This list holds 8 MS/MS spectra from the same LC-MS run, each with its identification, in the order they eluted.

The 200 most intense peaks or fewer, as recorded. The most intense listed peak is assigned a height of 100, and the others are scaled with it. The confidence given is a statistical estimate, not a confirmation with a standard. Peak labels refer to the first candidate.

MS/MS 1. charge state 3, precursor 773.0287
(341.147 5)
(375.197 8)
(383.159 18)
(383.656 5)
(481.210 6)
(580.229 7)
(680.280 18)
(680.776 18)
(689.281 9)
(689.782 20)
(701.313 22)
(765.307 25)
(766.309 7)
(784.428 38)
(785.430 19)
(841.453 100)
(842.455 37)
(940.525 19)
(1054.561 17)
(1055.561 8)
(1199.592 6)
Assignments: 375.197 y3 +AER; 784.428 y7; 841.453 y8 +G; 940.525 y9 +V; 1054.561 y10 +N; 580.229 b5; 765.307 b7 +GQ; 383.159 b7²⁺; 689.281 b13²⁺; 701.313 b7-CH4SO; 680.280 b13-H2O²⁺; 341.147 int. PEN; 383.656 b7²⁺ M+1; 680.776 b13-H2O²⁺ M+1; 766.309 b7 M+1; 785.430 y7 M+1; 842.455 y8 M+1; 1055.561 y10 M+1
Candidates, best first:
1. HM(+15.99)TGHGQPENGTNVGPAQIAER	90%

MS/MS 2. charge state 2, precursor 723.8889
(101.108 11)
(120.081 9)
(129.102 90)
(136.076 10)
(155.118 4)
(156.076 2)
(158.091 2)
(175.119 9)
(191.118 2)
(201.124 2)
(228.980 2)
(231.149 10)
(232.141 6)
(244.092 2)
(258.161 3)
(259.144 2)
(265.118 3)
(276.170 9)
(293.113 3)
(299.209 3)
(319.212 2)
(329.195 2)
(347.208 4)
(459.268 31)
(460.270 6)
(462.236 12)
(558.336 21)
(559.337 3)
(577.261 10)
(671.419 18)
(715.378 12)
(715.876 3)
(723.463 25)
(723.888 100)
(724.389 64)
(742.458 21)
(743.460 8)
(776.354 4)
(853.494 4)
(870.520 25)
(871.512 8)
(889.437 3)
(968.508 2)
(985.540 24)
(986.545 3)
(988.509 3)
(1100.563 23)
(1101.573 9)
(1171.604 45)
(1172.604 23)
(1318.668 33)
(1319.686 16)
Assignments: 175.119 y1 +R; 232.141 y2 +G; 459.268 y5 +GGL; 558.336 y6 +V; 671.419 y7 +I; 742.458 y8 +A; 870.520 y9 +Q; 985.540 y10 +D; 1100.563 y11 +D; 1171.604 y12 +A; 1318.668 y13 +F; 276.170 b2 +KF; 347.208 b3 +A; 462.236 b4 +D; 577.261 b5 +D; 776.354 b7 +QA; 889.437 b8 +I; 988.509 b9 +V; 158.091 y1-NH3; 853.494 y9-NH3; 968.508 y10-NH3; 258.161 b2-H2O; 259.144 b2-NH3; 329.195 b3-H2O; 101.108 a1; 319.212 a3; 715.378 prec-NH3²⁺; 723.888 prec²⁺; 244.092 int. DQ; 120.081 imm. F; 460.270 y5 M+1; 559.337 y6 M+1; 715.876 prec-NH3²⁺ M+1; 724.389 prec²⁺ M+1; 743.460 y8 M+1; 986.545 y10 M+1; 1101.573 y11 M+1; 1172.604 y12 M+1
Candidates, best first:
1. KFADDQAIVGGLGR	99%

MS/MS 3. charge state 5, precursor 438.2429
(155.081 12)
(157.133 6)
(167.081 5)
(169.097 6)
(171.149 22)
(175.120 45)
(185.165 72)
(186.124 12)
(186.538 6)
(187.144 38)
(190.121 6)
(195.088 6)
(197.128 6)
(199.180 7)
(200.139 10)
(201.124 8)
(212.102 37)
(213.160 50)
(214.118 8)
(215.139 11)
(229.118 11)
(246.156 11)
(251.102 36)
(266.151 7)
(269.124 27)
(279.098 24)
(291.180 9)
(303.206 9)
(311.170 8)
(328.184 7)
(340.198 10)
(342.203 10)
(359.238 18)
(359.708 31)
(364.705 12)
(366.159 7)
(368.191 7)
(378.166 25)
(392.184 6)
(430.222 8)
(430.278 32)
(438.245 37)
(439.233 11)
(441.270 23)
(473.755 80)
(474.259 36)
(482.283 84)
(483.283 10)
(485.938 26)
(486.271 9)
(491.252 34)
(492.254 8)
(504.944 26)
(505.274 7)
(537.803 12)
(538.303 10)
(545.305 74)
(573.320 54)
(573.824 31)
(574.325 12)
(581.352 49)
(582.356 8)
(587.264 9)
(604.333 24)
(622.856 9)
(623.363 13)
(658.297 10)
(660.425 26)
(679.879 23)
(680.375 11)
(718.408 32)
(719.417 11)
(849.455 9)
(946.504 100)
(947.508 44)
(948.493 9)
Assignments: 175.120 y1 +R; 482.283 y4 +GHL; 581.352 y5 +V; 291.180 y5²⁺; 718.408 y6 +H; 359.708 y6²⁺; 849.455 y7 +M; 946.504 y8 +P; 473.755 y8²⁺; 537.803 y9²⁺ +K; 573.320 y10²⁺ +A; 622.856 y11²⁺ +V; 679.879 y12²⁺ +N; 485.938 y13³⁺ +P; 504.944 y14³⁺ +G; 213.160 b2 +VL; 441.270 b4 +ID; 604.333 b5 +Y; 185.165 a2; 438.245 prec⁵⁺; 155.081 int. GP; 186.124 int. NV-CO; 195.088 int. GH; 200.139 int. AK; 201.124 int. ID-CO; 212.102 int. PN; 214.118 int. NV; 229.118 int. ID; 251.102 int. DY-CO; 269.124 int. GPN; 279.098 int. DY; 311.170 int. PNV; 342.203 int. LID; 366.159 int. PMH; 368.191 int. GPNV; 392.184 int. IDY; 474.259 y8²⁺ M+1; 483.283 y4 M+1; 486.271 y13³⁺ M+1; 505.274 y14³⁺ M+1; 538.303 y9²⁺ M+1; 573.824 y10²⁺ M+1; 574.325 y10²⁺ M+2; 582.356 y5 M+1; 623.363 y11²⁺ M+1; 680.375 y12²⁺ M+1; 719.417 y6 M+1; 947.508 y8 M+1
Candidates, best first:
1. VLIDYAGPNVAKPMHVGHLR	99%
Probable second peptide in the scan: VVESGDALDAIAR/3 at m/z 439.23, with 246.156 y2; 328.184 b3; 359.238 y3; 430.278 y4; 545.305 y5; 587.264 b6

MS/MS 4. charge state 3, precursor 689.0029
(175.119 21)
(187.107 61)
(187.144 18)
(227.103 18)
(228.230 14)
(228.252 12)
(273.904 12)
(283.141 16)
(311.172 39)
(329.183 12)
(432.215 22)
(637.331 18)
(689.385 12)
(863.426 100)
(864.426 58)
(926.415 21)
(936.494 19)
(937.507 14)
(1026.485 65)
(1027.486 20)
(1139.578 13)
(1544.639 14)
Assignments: 175.119 y1 +R; 637.331 y5; 863.426 y7 +PE; 432.215 y7²⁺; 1026.485 y8 +Y; 1139.578 y9 +I; 926.415 b9; 187.107 a2; 227.103 int. EP; 283.141 int. PAN; 864.426 y7 M+1; 1027.486 y8 M+1
Candidates, best first:
1. DVSNEPANVIYPETFVDR	90%

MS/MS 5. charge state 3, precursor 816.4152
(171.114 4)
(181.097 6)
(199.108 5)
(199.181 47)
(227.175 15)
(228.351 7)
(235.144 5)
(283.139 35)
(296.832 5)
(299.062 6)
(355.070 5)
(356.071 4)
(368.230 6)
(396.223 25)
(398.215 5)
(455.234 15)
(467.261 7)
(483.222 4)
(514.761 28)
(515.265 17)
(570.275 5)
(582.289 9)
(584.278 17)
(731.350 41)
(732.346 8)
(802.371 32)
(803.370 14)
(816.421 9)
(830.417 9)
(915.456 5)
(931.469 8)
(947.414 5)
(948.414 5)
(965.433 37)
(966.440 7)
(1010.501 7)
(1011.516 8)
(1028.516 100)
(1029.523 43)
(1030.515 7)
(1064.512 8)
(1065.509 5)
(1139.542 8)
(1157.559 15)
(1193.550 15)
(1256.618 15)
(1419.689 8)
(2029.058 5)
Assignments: 398.215 y3 +HNK; 455.234 y4 +G; 584.278 y5 +E; 731.350 y6 +F; 830.417 y7 +V; 931.469 y8 +T; 1028.516 y9 +P; 514.761 y9²⁺; 1157.559 y10 +E; 1256.618 y11 +V; 227.175 b2 +IL; 1010.501 y9-H2O; 1139.542 y10-H2O; 570.275 y10-H2O²⁺; 1011.516 b10-NH3; 199.181 a2; 171.114 int. PT-CO; 181.097 int. PT-H2O; 199.108 int. PT; 283.139 int. PGQ; 396.223 int. LPGQ; 467.261 int. PGQLA; 483.222 int. GYYV; 582.289 int. PGQLAD; 515.265 y9²⁺ M+1; 1029.523 y9 M+1
Candidates, best first:
1. ILPGQLADGYYVEPTVFEGHNK	90%

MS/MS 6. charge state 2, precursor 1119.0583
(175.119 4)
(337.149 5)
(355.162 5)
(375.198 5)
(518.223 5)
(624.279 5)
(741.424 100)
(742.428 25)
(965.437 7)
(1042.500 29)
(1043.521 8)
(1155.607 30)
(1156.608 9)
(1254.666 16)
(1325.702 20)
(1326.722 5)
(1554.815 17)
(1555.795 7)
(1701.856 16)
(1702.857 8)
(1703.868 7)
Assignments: 175.119 y1 +R; 375.198 y3 +AE; 741.424 y7; 1042.500 y10 +GED; 1155.607 y11 +L; 1254.666 y12 +V; 1325.702 y13 +A; 1554.815 y16 +GTA; 1701.856 y17 +F; 355.162 b4-H2O; 518.223 b5-H2O; 965.437 b10-H2O; 742.428 y7 M+1; 1156.608 y11 M+1; 1702.857 y17 M+1; 1703.868 y17 M+2
Candidates, best first:
1. EAATYFGTAAVLGEDPGVIAER	90%

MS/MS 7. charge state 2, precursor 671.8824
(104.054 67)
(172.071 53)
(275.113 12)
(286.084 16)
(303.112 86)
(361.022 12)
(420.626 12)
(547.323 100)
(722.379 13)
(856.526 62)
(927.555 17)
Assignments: 547.323 y5; 856.526 y8 +PLV; 927.555 y9 +A; 172.071 b2 +NG; 303.112 b3 +M; 286.084 b3-NH3; 275.113 a3; 104.054 imm. M
Candidates, best first:
1. NGMIAPLVPFGVK	90%

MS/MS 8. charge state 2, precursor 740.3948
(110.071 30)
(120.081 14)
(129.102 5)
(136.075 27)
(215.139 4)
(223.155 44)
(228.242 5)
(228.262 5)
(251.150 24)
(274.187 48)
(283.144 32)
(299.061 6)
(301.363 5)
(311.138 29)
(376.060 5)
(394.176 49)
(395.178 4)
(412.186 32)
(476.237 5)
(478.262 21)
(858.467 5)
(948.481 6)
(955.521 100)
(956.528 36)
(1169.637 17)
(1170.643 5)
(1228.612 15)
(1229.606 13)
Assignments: 274.187 y2 +VR; 858.467 y8; 955.521 y9 +P; 478.262 y9²⁺; 311.138 b2 +YF; 412.186 b3 +T; 394.176 b3-H2O; 283.144 a2; 215.139 int. TL; 120.081 imm. F; 136.075 imm. Y; 395.178 b3-H2O M+1; 956.528 y9 M+1
Candidates, best first:
1. YFTLPGADLLDVR	90%

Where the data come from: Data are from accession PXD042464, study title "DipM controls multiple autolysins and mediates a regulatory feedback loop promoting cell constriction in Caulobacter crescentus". The sample analysed here came from Caulobacter vibrioides. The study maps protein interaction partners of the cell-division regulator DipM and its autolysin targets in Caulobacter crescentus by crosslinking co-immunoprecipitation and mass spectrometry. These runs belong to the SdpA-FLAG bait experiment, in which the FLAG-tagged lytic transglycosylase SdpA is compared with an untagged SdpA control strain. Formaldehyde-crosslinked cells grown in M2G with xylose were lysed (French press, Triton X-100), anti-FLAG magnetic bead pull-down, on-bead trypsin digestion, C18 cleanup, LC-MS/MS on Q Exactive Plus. Sample details: strain: NA1000 derivative; material: cells; extract: anti-FLAG co-immunoprecipitation after formaldehyde crosslinking. The protease here was trypsin. Mass spectrometer Q Exactive Plus, fragmentation HCD.